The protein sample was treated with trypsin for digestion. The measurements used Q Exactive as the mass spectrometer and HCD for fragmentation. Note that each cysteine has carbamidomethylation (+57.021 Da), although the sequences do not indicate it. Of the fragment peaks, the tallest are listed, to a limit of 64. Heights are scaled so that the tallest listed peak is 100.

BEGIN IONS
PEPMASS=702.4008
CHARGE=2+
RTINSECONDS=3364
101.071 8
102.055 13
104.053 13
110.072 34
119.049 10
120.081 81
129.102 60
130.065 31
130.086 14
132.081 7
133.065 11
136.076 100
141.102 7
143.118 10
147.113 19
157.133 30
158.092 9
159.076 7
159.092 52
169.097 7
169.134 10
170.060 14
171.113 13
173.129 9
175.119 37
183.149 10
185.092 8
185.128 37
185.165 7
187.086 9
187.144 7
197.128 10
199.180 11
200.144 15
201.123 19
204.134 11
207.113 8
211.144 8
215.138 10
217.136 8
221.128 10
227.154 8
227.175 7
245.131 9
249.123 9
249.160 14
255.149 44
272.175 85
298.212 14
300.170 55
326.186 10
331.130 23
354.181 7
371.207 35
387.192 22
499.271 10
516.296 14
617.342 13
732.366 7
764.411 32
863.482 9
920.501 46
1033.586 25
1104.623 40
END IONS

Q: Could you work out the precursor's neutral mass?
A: 1402.787 Da, i.e. (m/z − 1.00728) × 2.

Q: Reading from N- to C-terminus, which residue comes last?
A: The residue is arginine (R).

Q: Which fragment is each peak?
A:
* 175.119 = y1 +R
* 516.296 = y4 +PLM
* 617.342 = y5 +T
* 764.411 = y6 +F
* 863.482 = y7 +V
* 920.501 = y8 +G
* 1033.586 = y9 +L
* 1104.623 = y10 +A
* 300.170 = b2 +WL
* 371.207 = b3 +A
* 158.092 = y1-NH3
* 499.271 = y4-NH3
* 272.175 = a2
* 143.118 = int(LG-CO)
* 157.133 = int(LA-CO)
* 171.113 = int(LG)
* 183.149 = int(PL-CO)
* 185.128 = int(LA)
* 211.144 = int(PL)
* 217.136 = int(LM-CO)
* 221.128 = int(FT-CO)
* 245.131 = int(LM)
* 249.123 = int(FT)
* 298.212 = int(LAL)
* 104.053 = Imm-M
* 120.081 = Imm-F
* 159.092 = Imm-W

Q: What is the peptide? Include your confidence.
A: WLALGVFTPLMR
P(correct): 99%

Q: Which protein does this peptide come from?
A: Alpha-glucosidase (CHR60_13940, A0A2A7B2Q5, Faecalibacterium prausnitzii), residues 464 to 475 (shared; other genes: 6).

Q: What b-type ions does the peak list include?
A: b2 and b3.